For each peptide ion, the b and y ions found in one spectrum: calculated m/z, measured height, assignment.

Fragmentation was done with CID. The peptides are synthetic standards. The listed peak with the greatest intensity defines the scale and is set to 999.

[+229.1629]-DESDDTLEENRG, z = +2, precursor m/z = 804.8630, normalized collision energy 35
* 345.197 <180> (b1)
* 346.183 <240> (y3)
* 359.180 <50> (y6++)
* 474.240 <120> (b2)
* 475.226 <250> (y4)
* 524.731 <20> (y9++)
* 561.272 <70> (b3)
* 568.247 <30> (y10++)
* 604.269 <140> (y5)
* 632.768 <40> (y11++)
* 676.299 <589> (b4)
* 717.353 <130> (y6)
* 767.347 <519> (b11++)
* 818.400 <999> (y7)
* 892.373 <160> (b6)
* 933.427 <420> (y8)
* 1005.457 <170> (b7)
* 1048.454 <50> (y9)
* 1134.500 <350> (b8)
* 1135.486 <300> (y10)
* 1263.543 <310> (b9)
* 1264.529 <320> (y11)
* 1377.586 <20> (b10)

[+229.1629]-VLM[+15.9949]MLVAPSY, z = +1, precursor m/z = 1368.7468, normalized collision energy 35
* 442.323 <20> (b2)
* 589.358 <20> (b3)
* 720.399 <50> (b4)
* 833.483 <190> (b5)
* 932.551 <480> (b6)
* 1003.588 <999> (b7)
* 1040.516 <20> (y9)
* 1100.641 <10> (b8)
* 1187.673 <90> (b9)

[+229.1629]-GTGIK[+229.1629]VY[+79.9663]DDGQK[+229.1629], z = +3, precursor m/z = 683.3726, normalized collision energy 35
* 376.276 <140> (y1)
* 388.239 <20> (b2)
* 445.261 <40> (b3)
* 458.305 <140> (b5++)
* 504.334 <60> (y2)
* 507.839 <120> (b6++)
* 558.345 <70> (b4)
* 561.356 <639> (y3)
* 567.258 <10> (y7++)
* 629.354 <60> (b7++)
* 676.383 <180> (y4)
* 686.868 <40> (b8++)
* 744.381 <999> (b9++)
* 745.886 <300> (y8++)
* 772.892 <20> (b10++)
* 791.410 <60> (y5)
* 802.428 <10> (y9++)
* 830.939 <60> (y10++)
* 836.921 <90> (b11++)
* 881.463 <40> (y11++)
* 915.603 <10> (b5)
* 1034.439 <50> (y6)
* 1133.508 <40> (y7)

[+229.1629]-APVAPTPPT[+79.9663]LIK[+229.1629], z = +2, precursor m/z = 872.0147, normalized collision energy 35
* 301.207 <400> (b1)
* 376.276 <746> (y1)
* 398.260 <40> (b2)
* 489.360 <306> (y2)
* 497.328 <346> (b3)
* 568.366 <999> (b4)
* 588.336 <133> (y8++)
* 602.444 <653> (y3)
* 623.854 <53> (y9++)
* 665.418 <53> (b5)
* 673.388 <573> (y10++)
* 721.915 <453> (y11++)
* 766.466 <586> (b6)
* 783.458 <120> (y4)
* 863.519 <706> (b7)
* 880.511 <160> (y5)
* 960.572 <27> (b8)
* 977.563 <360> (y6)
* 1078.611 <346> (y7)
* 1141.586 <40> (b9)
* 1175.664 <306> (y8)
* 1246.701 <93> (y9)
* 1254.670 <40> (b10)
* 1345.769 <213> (y10)
* 1367.754 <226> (b11)
* 1442.822 <266> (y11)

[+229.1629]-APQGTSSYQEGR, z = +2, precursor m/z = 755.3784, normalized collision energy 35
* 232.140 <60> (y2)
* 301.207 <350> (b1)
* 361.183 <20> (y3)
* 398.260 <10> (b2)
* 489.242 <30> (y4)
* 526.319 <80> (b3)
* 583.340 <40> (b4)
* 605.278 <190> (y11++)
* 652.305 <40> (y5)
* 684.388 <70> (b5)
* 739.337 <60> (y6)
* 771.420 <40> (b6)
* 826.369 <90> (y7)
* 858.452 <60> (b7)
* 927.417 <50> (y8)
* 984.438 <210> (y9)
* 1021.515 <70> (b8)
* 1112.497 <30> (y10)
* 1149.574 <70> (b9)
* 1209.549 <999> (y11)
* 1278.616 <160> (b10)
* 1335.638 <50> (b11)

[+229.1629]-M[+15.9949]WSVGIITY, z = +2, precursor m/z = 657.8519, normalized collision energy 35
* 283.129 <500> (y2)
* 377.206 <38> (b1)
* 396.213 <384> (y3)
* 563.285 <38> (b2)
* 650.317 <77> (b3)
* 749.385 <192> (b4)
* 806.407 <38> (b5)
* 919.491 <999> (b6)
* 1032.575 <884> (b7)
* 1133.623 <77> (b8)

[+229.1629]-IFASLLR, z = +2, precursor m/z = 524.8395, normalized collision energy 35
* 175.119 <400> (y1)
* 288.203 <40> (y2)
* 343.254 <400> (b1)
* 401.287 <40> (y3)
* 488.319 <90> (y4)
* 490.323 <190> (b2)
* 559.356 <180> (y5)
* 561.360 <190> (b3)
* 648.392 <539> (b4)
* 706.425 <969> (y6)
* 761.476 <999> (b5)
* 874.560 <599> (b6)